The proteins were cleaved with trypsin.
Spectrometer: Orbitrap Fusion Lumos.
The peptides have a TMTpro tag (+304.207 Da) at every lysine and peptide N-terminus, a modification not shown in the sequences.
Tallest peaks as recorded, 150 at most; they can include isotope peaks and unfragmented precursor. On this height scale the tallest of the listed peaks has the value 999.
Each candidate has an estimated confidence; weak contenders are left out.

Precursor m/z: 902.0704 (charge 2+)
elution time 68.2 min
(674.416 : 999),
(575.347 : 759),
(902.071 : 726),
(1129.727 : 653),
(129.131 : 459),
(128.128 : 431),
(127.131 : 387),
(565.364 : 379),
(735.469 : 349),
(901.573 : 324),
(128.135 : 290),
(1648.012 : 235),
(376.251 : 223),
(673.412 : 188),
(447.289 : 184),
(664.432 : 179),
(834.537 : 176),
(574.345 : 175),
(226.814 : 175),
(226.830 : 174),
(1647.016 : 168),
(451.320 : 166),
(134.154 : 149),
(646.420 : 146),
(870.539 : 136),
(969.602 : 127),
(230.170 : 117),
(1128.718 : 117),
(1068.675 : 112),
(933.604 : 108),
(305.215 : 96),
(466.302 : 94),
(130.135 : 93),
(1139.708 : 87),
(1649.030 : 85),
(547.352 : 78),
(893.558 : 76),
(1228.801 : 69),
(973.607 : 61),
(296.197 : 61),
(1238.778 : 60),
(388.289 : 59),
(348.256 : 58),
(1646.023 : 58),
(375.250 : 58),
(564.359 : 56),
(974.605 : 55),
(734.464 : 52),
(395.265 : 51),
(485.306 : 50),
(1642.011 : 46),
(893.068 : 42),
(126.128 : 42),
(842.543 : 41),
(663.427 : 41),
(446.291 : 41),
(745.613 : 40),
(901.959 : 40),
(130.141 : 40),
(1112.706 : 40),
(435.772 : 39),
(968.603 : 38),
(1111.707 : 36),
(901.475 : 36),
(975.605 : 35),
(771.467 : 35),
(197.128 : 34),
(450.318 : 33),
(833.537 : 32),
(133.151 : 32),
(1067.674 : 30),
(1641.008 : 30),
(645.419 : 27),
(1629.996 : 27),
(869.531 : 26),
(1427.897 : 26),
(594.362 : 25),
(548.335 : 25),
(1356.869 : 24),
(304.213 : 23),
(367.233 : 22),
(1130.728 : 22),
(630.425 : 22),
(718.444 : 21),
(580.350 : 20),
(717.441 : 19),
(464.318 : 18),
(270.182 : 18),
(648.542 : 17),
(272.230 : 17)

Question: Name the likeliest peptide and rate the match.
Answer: AAQVPVVVAVNK [firm, 99%]

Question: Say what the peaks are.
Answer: 451.320: y1, 565.364: y2, 664.432: y3, 735.469: y4, 834.537: y5, 933.604: y6, 1129.727: y8, 1228.801: y9, 1427.897: y11, 376.251: b1, 447.289: b2, 575.347: b3, 674.416: b4, 771.467: b5, 870.539: b6, 969.602: b7, 1068.675: b8, 1139.708: b9, 1238.778: b10, 548.335: y2-NH3, 646.420: y3-H2O, 718.444: y4-NH3, 1112.706: y8-NH3, 348.256: a1, 547.352: a3, 842.543: a6, 893.068: precursor-H2O(2+), 893.558: precursor-NH3(2+), 902.071: precursor(2+), 197.128: int VP, 270.182: int VVA, 296.197: int VPV, 395.265: int VPVV, 466.302: int PVVVA, 305.215: intact tag, 126.128: reporter ion, 127.131: reporter ion, 128.128: reporter ion, 128.135: reporter ion, 129.131: reporter ion, 130.135: reporter ion, 130.141: reporter ion, 133.151: reporter ion, 134.154: reporter ion, 1130.728: y8+i

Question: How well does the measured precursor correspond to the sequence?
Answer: m/z calculated: 902.0710. Resulting error: -0.7 ppm.